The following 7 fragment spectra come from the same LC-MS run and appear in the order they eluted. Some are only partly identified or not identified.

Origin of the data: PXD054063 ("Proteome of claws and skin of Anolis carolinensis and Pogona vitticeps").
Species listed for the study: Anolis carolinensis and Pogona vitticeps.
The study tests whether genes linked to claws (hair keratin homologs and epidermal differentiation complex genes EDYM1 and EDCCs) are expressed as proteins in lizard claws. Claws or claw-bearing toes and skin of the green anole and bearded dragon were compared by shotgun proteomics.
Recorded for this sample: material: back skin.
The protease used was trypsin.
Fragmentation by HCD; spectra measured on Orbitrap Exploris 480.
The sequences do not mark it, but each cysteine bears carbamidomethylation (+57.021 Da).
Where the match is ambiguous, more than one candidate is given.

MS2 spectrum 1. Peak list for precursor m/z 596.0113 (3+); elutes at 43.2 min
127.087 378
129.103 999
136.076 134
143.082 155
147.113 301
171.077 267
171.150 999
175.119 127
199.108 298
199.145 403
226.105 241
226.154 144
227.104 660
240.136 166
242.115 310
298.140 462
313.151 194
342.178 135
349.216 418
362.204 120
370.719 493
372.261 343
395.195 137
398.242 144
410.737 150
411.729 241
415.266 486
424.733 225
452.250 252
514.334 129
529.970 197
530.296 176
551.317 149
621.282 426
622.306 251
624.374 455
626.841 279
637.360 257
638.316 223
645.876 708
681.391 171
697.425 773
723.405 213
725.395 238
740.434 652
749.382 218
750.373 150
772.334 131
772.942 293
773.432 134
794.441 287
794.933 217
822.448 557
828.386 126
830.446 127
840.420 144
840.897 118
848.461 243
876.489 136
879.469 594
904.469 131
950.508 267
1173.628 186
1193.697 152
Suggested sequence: VVPEAPPEKVPEVPK[Carbamyl]K
Reliability: highly likely, 90%
Identified fragments:
127.087 378 unknown
129.103 999 y1-H2O+
136.076 134 unknown
143.082 155 unknown
147.113 301 y1+
171.077 267 unknown
171.150 999 a2+
175.119 127 unknown
199.108 298 unknown
199.145 403 b2+
226.105 241 unknown
226.154 144 unknown
227.104 660 unknown
240.136 166 unknown
242.115 310 unknown
298.140 462 PEA internal
313.151 194 unknown
342.178 135 unknown
349.216 418 unknown
362.204 120 y6-NH3++
370.719 493 y6++
372.261 343 unknown
395.195 137 PEAP internal
398.242 144 y3-NH3+
410.737 150 unknown
411.729 241 unknown
415.266 486 y3+
424.733 225 unknown
452.250 252 PPEK internal
514.334 129 y4+
529.970 197 unknown
530.296 176 unknown
551.317 149 PPEKV internal
621.282 426 unknown
622.306 251 unknown
624.374 455 unknown
626.841 279 unknown
637.360 257 y11-NH3++
638.316 223 unknown
645.876 708 y11++
681.391 171 y12++
697.425 773 unknown
723.405 213 y6-NH3+
725.395 238 unknown
740.434 652 y6+
749.382 218 unknown
750.373 150 unknown
772.334 131 unknown
772.942 293 unknown
773.432 134 unknown
794.441 287 y14++
794.933 217 unknown
822.448 557 unknown
828.386 126 unknown
830.446 127 unknown
840.420 144 unknown
840.897 118 unknown
848.461 243 unknown
876.489 136 unknown
879.469 594 unknown
904.469 131 unknown
950.508 267 unknown
1173.628 186 unknown
1193.697 152 y10+

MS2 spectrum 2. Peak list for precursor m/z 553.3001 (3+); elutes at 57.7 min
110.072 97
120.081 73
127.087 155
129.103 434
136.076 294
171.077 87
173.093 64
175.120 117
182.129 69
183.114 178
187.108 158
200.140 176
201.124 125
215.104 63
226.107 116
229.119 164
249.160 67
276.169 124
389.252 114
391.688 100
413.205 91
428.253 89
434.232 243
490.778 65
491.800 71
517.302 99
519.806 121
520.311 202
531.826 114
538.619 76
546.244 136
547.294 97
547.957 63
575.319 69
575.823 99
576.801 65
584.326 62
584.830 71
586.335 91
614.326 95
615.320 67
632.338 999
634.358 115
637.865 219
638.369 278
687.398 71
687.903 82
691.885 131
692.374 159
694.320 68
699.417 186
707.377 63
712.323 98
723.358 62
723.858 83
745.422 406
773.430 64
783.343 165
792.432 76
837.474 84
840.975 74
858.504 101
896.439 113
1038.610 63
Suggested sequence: QVEEKDALIS[Formyl]QLTR
Reliability: highly likely, 90%
Identified fragments:
110.072 97 unknown
120.081 73 unknown
127.087 155 unknown
129.103 434 unknown
136.076 294 unknown
171.077 87 unknown
173.093 64 unknown
175.120 117 y1+
182.129 69 unknown
183.114 178 unknown
187.108 158 unknown
200.140 176 a2+
201.124 125 unknown
215.104 63 unknown
226.107 116 unknown
229.119 164 unknown
249.160 67 unknown
276.169 124 y2+
389.252 114 y3+
391.688 100 b7-H2O++
413.205 91 unknown
428.253 89 KDAL internal
434.232 243 unknown
490.778 65 unknown
491.800 71 unknown
517.302 99 y4+
519.806 121 unknown
520.311 202 unknown
531.826 114 unknown
538.619 76 unknown
546.244 136 unknown
547.294 97 parent-H2O+++
547.957 63 unknown
575.319 69 unknown
575.823 99 unknown
576.801 65 unknown
584.326 62 unknown
584.830 71 unknown
586.335 91 unknown
614.326 95 b5+
615.320 67 y5-NH3+
632.338 999 y5+
634.358 115 unknown
637.865 219 unknown
638.369 278 unknown
687.398 71 unknown
687.903 82 unknown
691.885 131 unknown
692.374 159 unknown
694.320 68 unknown
699.417 186 unknown
707.377 63 y12-NH3++
712.323 98 b6-NH3+
723.358 62 unknown
723.858 83 unknown
745.422 406 y6+
773.430 64 unknown
783.343 165 b7-NH3+
792.432 76 unknown
837.474 84 unknown
840.975 74 unknown
858.504 101 y7+
896.439 113 b8-NH3+
1038.610 63 unknown

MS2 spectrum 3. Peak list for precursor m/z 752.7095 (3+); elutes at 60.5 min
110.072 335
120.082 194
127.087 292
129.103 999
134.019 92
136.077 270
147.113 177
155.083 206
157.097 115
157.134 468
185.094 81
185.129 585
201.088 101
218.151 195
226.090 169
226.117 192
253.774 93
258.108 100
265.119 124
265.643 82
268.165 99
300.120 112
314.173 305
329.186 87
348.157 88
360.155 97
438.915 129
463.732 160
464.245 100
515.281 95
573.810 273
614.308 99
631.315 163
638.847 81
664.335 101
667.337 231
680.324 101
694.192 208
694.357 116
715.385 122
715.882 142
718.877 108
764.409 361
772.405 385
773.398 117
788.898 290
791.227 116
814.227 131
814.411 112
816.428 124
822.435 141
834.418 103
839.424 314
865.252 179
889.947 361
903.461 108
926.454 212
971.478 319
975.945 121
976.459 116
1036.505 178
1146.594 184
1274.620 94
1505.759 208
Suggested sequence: LAEYTTAPFDARFPNQSQAK at M+1
Reliability: almost certain, 99%
Identified fragments:
110.072 335 unknown
120.082 194 imm(F)
127.087 292 unknown
129.103 999 y1-H2O+
134.019 92 unknown
136.077 270 imm(Y)
147.113 177 y1+
155.083 206 unknown
157.097 115 unknown
157.134 468 a2+
185.094 81 unknown
185.129 585 b2+
201.088 101 AE internal
218.151 195 y2+
226.090 169 unknown
226.117 192 unknown
253.774 93 unknown
258.108 100 unknown
265.119 124 YT internal
265.643 82 unknown
268.165 99 unknown
300.120 112 unknown
314.173 305 b3+
329.186 87 y3-NH3+
348.157 88 unknown
360.155 97 PFD internal
438.915 129 unknown
463.732 160 unknown
464.245 100 unknown
515.281 95 unknown
573.810 273 y10++
614.308 99 unknown
631.315 163 y11++
638.847 81 unknown
664.335 101 unknown
667.337 231 unknown
680.324 101 unknown
694.192 208 unknown
694.357 116 unknown
715.385 122 unknown
715.882 142 unknown
718.877 108 unknown
764.409 361 unknown
772.405 385 y7+
773.398 117 unknown
788.898 290 y14++
791.227 116 unknown
814.227 131 unknown
814.411 112 unknown
816.428 124 unknown
822.435 141 unknown
834.418 103 unknown
839.424 314 y15++
865.252 179 unknown
889.947 361 y16++
903.461 108 unknown
926.454 212 unknown
971.478 319 y17++
975.945 121 unknown
976.459 116 unknown
1036.505 178 unknown
1146.594 184 y10+
1274.620 94 unknown
1505.759 208 y13+

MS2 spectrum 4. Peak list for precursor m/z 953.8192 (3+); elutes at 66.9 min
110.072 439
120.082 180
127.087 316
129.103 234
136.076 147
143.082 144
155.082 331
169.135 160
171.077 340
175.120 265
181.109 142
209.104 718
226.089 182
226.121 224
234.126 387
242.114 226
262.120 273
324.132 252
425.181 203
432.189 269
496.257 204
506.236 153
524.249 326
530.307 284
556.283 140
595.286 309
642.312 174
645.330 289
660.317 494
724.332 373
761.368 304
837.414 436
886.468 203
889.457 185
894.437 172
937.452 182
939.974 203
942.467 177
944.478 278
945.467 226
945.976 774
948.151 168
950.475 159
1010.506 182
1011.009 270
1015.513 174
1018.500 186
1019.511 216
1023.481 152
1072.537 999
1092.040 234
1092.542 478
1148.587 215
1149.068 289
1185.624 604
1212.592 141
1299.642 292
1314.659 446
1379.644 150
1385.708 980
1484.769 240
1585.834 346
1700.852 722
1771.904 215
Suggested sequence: NFSTILYKEDIGTGTSIEKTPEMQR at M+1
Reliability: highly likely, 90%
Identified fragments:
110.072 439 unknown
120.082 180 imm(F)
127.087 316 unknown
129.103 234 unknown
136.076 147 imm(Y)
143.082 144 unknown
155.082 331 unknown
169.135 160 unknown
171.077 340 unknown
175.120 265 y1+
181.109 142 unknown
209.104 718 unknown
226.089 182 unknown
226.121 224 unknown
234.126 387 a2+
242.114 226 unknown
262.120 273 b2+
324.132 252 unknown
425.181 203 unknown
432.189 269 b4-H2O+
496.257 204 unknown
506.236 153 unknown
524.249 326 unknown
530.307 284 unknown
556.283 140 unknown
595.286 309 unknown
642.312 174 y5-H2O+
645.330 289 unknown
660.317 494 y5+
724.332 373 unknown
761.368 304 y6+
837.414 436 unknown
886.468 203 unknown
889.457 185 y7+
894.437 172 unknown
937.452 182 y17-H2O++
939.974 203 unknown
942.467 177 unknown
944.478 278 unknown
945.467 226 unknown
945.976 774 unknown
948.151 168 unknown
950.475 159 unknown
1010.506 182 y18++
1011.009 270 y18++ isotope
1015.513 174 unknown
1018.500 186 y8+
1019.511 216 y8+ isotope
1023.481 152 unknown
1072.537 999 unknown
1092.040 234 y19++
1092.542 478 y19++ isotope
1148.587 215 b21++
1149.068 289 unknown
1185.624 604 unknown
1212.592 141 unknown
1299.642 292 unknown
1314.659 446 unknown
1379.644 150 unknown
1385.708 980 unknown
1484.769 240 unknown
1585.834 346 unknown
1700.852 722 unknown
1771.904 215 unknown

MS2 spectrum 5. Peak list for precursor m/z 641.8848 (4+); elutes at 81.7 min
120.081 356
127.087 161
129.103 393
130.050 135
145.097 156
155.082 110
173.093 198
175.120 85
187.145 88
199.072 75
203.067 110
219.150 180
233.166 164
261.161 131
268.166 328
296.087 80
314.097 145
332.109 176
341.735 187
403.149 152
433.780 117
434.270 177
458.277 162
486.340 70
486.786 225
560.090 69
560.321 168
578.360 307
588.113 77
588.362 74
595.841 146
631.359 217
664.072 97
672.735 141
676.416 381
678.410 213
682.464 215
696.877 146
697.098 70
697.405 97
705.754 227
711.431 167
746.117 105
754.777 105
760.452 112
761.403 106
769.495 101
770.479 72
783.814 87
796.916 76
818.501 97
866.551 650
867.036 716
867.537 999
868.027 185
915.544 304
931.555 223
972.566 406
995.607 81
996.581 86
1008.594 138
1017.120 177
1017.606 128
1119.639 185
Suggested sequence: ATLFVK[Carbamyl]EPPRFIQKPSPVVVLR
Reliability: highly likely, 85%
Identified fragments:
120.081 356 imm(F)
127.087 161 unknown
129.103 393 unknown
130.050 135 unknown
145.097 156 a2+
155.082 110 b2-H2O+
173.093 198 b2+
175.120 85 y1+
187.145 88 unknown
199.072 75 unknown
203.067 110 unknown
219.150 180 unknown
233.166 164 unknown
261.161 131 unknown
268.166 328 b3-H2O+
296.087 80 unknown
314.097 145 unknown
332.109 176 unknown
341.735 187 y6++
403.149 152 unknown
433.780 117 y8++
434.270 177 unknown
458.277 162 unknown
486.340 70 y4+
486.786 225 unknown
560.090 69 unknown
560.321 168 unknown
578.360 307 y15+++
588.113 77 unknown
588.362 74 unknown
595.841 146 unknown
631.359 217 unknown
664.072 97 unknown
672.735 141 unknown
676.416 381 unknown
678.410 213 y17+++
682.464 215 y6+
696.877 146 unknown
697.098 70 unknown
697.405 97 unknown
705.754 227 unknown
711.431 167 y18+++
746.117 105 unknown
754.777 105 unknown
760.452 112 y19+++
761.403 106 unknown
769.495 101 y7+
770.479 72 unknown
783.814 87 unknown
796.916 76 unknown
818.501 97 y14++
866.551 650 y8+
867.036 716 y15++
867.537 999 y15++ isotope
868.027 185 unknown
915.544 304 unknown
931.555 223 y16++
972.566 406 unknown
995.607 81 unknown
996.581 86 unknown
1008.594 138 y17-NH3++
1017.120 177 y17++
1017.606 128 unknown
1119.639 185 unknown

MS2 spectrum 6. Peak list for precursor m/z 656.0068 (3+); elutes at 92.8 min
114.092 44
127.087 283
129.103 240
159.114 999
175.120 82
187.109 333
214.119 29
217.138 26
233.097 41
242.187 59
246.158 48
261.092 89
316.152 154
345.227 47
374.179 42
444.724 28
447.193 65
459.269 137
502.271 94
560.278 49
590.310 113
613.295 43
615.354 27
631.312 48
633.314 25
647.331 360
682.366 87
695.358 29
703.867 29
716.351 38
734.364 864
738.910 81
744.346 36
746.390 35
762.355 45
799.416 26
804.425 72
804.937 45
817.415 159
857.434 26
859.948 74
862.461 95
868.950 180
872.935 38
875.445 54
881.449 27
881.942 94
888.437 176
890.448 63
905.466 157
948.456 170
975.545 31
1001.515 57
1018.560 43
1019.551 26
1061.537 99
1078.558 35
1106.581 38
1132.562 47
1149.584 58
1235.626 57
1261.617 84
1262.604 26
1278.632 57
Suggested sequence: SVEMLKEMIK[Carbamyl]SGMNVAR
Reliability: highly likely, 90%
Identified fragments:
114.092 44 unknown
127.087 283 unknown
129.103 240 unknown
159.114 999 a2+
175.120 82 y1+
187.109 333 b2+
214.119 29 NV internal
217.138 26 unknown
233.097 41 EM-CO internal
242.187 59 LK internal
246.158 48 y2+
261.092 89 EM internal
316.152 154 b3+
345.227 47 y3+
374.179 42 EML internal
444.724 28 y8-NH3++
447.193 65 b4+
459.269 137 y4+
502.271 94 EMLK internal
560.278 49 b5+
590.310 113 y5+
613.295 43 unknown
615.354 27 unknown
631.312 48 y11-NH3++
633.314 25 unknown
647.331 360 y6+
682.366 87 unknown
695.358 29 y12-NH3++
703.867 29 y12++
716.351 38 y7-H2O+
734.364 864 y7+
738.910 81 unknown
744.346 36 unknown
746.390 35 unknown
762.355 45 unknown
799.416 26 unknown
804.425 72 unknown
804.937 45 unknown
817.415 159 b7+
857.434 26 unknown
859.948 74 unknown
862.461 95 unknown
868.950 180 unknown
872.935 38 unknown
875.445 54 unknown
881.449 27 y15-H2O++
881.942 94 y15-NH3++
888.437 176 y8-NH3+
890.448 63 y15++
905.466 157 y8+
948.456 170 b8+
975.545 31 unknown
1001.515 57 y9-NH3+
1018.560 43 unknown
1019.551 26 unknown
1061.537 99 b9+
1078.558 35 unknown
1106.581 38 unknown
1132.562 47 y10-NH3+
1149.584 58 y10+
1235.626 57 unknown
1261.617 84 y11-NH3+
1262.604 26 unknown
1278.632 57 y11+

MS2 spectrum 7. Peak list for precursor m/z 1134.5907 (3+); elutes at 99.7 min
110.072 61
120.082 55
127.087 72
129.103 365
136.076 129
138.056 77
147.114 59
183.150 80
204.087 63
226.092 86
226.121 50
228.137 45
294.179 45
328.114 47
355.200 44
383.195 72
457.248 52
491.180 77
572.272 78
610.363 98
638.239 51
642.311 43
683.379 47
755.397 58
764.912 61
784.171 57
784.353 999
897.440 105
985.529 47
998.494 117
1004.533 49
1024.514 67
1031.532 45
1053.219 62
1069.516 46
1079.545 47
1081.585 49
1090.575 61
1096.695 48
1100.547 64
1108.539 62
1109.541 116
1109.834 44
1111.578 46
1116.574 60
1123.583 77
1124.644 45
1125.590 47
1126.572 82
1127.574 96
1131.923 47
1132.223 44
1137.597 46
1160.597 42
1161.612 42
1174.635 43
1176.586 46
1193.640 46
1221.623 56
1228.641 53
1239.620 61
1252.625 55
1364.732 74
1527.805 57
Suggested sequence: KVPDGLPSSLEQLYLEYNNIQTIPDDYFK at M+2
Reliability: more likely than not, 70%
Also possible: KVPDGLPSSLEQLYLEYN[Deamidated]NIQTIPDDYFK at M+1 - less likely, 10%; KVPDGLPSSLEQLYLEYNN[Deamidated]IQTIPDDYFK at M+1 - less likely, 5%
Deamidation and a 13C precursor both add about 1 Da.
Identified fragments (first sequence):
110.072 61 unknown
120.082 55 imm(F)
127.087 72 unknown
129.103 365 y1-H2O+
136.076 129 imm(Y)
138.056 77 unknown
147.114 59 y1+
183.150 80 unknown
204.087 63 unknown
226.092 86 unknown
226.121 50 unknown
228.137 45 NI internal
294.179 45 y2+
328.114 47 PDD internal
355.200 44 GLPS internal
383.195 72 PDGL internal
457.248 52 y3+
491.180 77 PDDY internal
572.272 78 y4+
610.363 98 b6+
638.239 51 unknown
642.311 43 PSSLEQ internal
683.379 47 unknown
755.397 58 b14-H2O++
764.912 61 unknown
784.171 57 unknown
784.353 999 y6+
897.440 105 y7+
985.529 47 unknown
998.494 117 y8+
1004.533 49 unknown
1024.514 67 unknown
1031.532 45 unknown
1053.219 62 unknown
1069.516 46 unknown
1079.545 47 unknown
1081.585 49 unknown
1090.575 61 unknown
1096.695 48 unknown
1100.547 64 unknown
1108.539 62 y9-H2O+
1109.541 116 y9-H2O+ isotope
1109.834 44 unknown
1111.578 46 unknown
1116.574 60 unknown
1123.583 77 b11+
1124.644 45 unknown
1125.590 47 unknown
1126.572 82 unknown
1127.574 96 unknown
1131.923 47 unknown
1132.223 44 unknown
1137.597 46 b20++
1160.597 42 unknown
1161.612 42 unknown
1174.635 43 unknown
1176.586 46 unknown
1193.640 46 unknown
1221.623 56 y10-H2O+
1228.641 53 unknown
1239.620 61 y10+
1252.625 55 unknown
1364.732 74 b13+
1527.805 57 b14+